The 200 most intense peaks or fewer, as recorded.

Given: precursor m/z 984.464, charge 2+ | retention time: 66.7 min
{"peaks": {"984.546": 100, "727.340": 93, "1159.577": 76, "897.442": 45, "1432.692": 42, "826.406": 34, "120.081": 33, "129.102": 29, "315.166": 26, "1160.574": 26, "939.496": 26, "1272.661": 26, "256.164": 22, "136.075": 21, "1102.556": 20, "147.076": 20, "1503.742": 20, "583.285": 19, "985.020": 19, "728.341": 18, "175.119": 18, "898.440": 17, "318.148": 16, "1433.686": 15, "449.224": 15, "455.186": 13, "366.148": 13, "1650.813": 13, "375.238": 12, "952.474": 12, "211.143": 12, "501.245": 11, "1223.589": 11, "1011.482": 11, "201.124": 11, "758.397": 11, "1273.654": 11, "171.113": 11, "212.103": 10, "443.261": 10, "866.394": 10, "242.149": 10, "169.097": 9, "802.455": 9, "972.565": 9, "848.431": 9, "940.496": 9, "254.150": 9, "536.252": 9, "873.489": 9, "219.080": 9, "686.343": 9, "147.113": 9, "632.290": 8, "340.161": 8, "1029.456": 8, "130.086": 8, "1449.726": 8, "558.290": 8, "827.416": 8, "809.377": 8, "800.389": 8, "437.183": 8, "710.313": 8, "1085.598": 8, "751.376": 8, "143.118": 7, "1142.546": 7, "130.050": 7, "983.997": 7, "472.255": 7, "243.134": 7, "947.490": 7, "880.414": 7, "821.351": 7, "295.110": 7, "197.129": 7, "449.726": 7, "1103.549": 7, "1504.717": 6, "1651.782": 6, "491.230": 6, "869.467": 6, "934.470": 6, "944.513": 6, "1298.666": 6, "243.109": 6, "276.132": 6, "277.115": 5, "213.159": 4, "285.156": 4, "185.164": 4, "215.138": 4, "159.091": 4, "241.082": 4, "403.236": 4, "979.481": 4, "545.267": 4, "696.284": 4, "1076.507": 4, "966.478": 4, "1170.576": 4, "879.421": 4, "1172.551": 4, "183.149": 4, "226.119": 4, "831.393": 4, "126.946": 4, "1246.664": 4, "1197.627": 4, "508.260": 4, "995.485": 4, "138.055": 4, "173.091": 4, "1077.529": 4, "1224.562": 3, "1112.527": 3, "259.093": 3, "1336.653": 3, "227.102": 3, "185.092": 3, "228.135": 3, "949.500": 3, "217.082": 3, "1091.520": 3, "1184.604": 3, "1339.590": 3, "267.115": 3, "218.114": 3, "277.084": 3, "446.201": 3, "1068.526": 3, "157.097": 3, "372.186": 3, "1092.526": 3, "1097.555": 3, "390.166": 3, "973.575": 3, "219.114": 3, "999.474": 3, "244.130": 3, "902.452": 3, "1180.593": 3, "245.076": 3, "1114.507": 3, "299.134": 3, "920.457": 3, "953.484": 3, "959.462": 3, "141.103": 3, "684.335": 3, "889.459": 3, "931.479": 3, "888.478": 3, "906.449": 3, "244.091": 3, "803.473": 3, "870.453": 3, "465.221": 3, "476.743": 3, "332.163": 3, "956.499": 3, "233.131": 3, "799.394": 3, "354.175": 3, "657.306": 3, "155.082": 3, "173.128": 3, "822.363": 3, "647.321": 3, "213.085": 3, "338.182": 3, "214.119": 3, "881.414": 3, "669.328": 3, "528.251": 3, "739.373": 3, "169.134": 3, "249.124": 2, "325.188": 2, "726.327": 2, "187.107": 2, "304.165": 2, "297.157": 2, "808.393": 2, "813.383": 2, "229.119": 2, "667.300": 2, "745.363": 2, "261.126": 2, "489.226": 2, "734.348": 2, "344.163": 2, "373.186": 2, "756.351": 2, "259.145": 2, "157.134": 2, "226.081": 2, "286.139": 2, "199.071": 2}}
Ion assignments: 120.081 -> immonium F; 136.075 -> immonium Y; 143.118 -> a2; 169.134 -> int(VP-CO); 171.113 -> b2; 175.119 -> y1; 185.164 -> int(IV-CO); 197.129 -> int(VP); 213.159 -> int(IV); 219.080 -> int(AM(ox)); 219.114 -> int(FA); 227.102 -> int(PE); 254.150 -> b3-CH4SO; 267.115 -> int(M(ox)F-CO); 295.110 -> int(M(ox)F); 318.148 -> b3; 338.182 -> y2; 366.148 -> int(AM(ox)F); 390.166 -> int(PEY); 437.183 -> int(AM(ox)FA); 465.221 -> b4; 472.255 -> b5-CH4SO; 501.245 -> y3; 508.260 -> a5; 536.252 -> b5; 632.290 -> b6-CH4SO; 696.284 -> b6; 710.313 -> y5-NH3; 727.340 -> y5; 728.341 -> y5 iso1; 808.393 -> y6-H2O; 826.406 -> y6; 827.416 -> y6 iso1; 866.394 -> b8; 939.496 -> y7; 940.496 -> y7 iso1; 952.474 -> precursor-CH4SO 2+; 1029.456 -> b9; 1102.556 -> y8; 1142.546 -> b10; 1159.577 -> y9; 1160.574 -> y9 iso1; 1223.589 -> b11-H2O; 1272.661 -> y10; 1273.654 -> y10 iso1; 1432.692 -> y11; 1433.686 -> y11 iso1; 1503.742 -> y12; 1650.813 -> y13
Top hit: VAM(ox)FAC(cam)LGYIVPEYYR
Confidence: 0.90
Modifications: oxidation on M3 and carbamidomethylation on C6
Chemical formula: C92H134N20O24S2
Calculated monoisotopic mass: 1966.9321 Da
Share of listed intensity explained: 43%
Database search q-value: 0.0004

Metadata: Peptides were generated by digestion with trypsin. Ions fragmented via HCD.